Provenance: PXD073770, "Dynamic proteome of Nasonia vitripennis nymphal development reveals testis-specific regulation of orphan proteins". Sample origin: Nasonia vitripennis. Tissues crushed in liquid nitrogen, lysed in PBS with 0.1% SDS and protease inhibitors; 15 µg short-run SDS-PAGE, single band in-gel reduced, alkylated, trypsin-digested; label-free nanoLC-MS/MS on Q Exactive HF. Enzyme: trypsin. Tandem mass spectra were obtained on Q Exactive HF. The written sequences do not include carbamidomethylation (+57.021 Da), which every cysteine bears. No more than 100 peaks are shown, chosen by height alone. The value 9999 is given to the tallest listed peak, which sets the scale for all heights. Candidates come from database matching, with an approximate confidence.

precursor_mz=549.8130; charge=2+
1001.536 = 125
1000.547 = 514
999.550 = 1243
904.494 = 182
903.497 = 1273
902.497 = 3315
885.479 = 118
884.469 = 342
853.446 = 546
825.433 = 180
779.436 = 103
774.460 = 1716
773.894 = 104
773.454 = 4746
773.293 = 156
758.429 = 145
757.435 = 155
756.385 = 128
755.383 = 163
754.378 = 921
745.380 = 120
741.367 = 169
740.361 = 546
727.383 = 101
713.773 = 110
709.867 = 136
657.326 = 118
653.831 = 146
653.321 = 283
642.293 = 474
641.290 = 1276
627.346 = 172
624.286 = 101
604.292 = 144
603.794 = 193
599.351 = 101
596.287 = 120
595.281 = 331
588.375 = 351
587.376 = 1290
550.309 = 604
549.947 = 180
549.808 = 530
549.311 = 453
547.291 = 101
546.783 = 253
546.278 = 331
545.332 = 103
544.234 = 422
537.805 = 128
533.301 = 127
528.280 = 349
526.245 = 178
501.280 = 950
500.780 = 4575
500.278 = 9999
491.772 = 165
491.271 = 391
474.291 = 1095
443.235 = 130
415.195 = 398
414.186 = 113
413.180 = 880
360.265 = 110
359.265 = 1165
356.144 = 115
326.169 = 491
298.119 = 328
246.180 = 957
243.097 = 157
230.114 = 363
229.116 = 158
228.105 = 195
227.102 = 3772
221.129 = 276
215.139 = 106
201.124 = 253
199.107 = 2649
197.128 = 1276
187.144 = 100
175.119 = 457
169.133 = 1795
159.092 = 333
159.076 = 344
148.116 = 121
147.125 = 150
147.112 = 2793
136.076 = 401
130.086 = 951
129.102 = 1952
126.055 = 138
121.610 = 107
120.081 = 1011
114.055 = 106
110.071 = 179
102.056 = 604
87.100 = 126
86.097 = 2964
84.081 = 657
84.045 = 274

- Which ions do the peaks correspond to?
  {"84.045": "imm E-H2O", "84.081": "imm K-NH3", "86.097": "imm L/I", "87.100": "imm L/I isotope", "102.056": "imm E", "129.102": "y1-H2O", "130.086": "y1-NH3", "147.112": "y1", "148.116": "y1 isotope", "159.092": "imm W", "169.133": "a2", "197.128": "b2", "199.107": "internal-PE-CO", "201.124": "internal-ID-CO", "227.102": "internal-PE", "228.105": "internal-PE isotope", "229.116": "internal-ID", "246.180": "y2", "326.169": "b3", "359.265": "y3", "360.265": "y3 isotope", "413.180": "internal-PEW", "414.186": "internal-PEW isotope", "415.195": "internal-WID", "443.235": "y7-NH3^2+", "474.291": "y4", "491.271": "y8-H2O^2+", "491.772": "y8-H2O^2+ isotope", "500.278": "y8^2+", "500.780": "y8^2+ isotope", "501.280": "y8^2+ 2nd isotope", "528.280": "internal-WIDI", "587.376": "y5", "588.375": "y5 isotope", "641.290": "internal-PEWID", "642.293": "internal-PEWID isotope", "740.361": "b6", "741.367": "b6 isotope", "754.378": "internal-PEWIDI", "755.383": "internal-PEWIDI isotope", "756.385": "internal-PEWIDI 2nd isotope", "773.454": "y6", "774.460": "y6 isotope", "853.446": "b7", "902.497": "y7", "903.497": "y7 isotope", "904.494": "y7 2nd isotope", "999.550": "y8", "1000.547": "y8 isotope"}

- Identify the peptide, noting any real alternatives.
  VPEWIDIVK (firm)

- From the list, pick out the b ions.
  b2, b3, b6 and b7.

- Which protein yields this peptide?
  40S ribosomal protein S19a (100113728, A0A7M7G3M2), residues 30 to 38.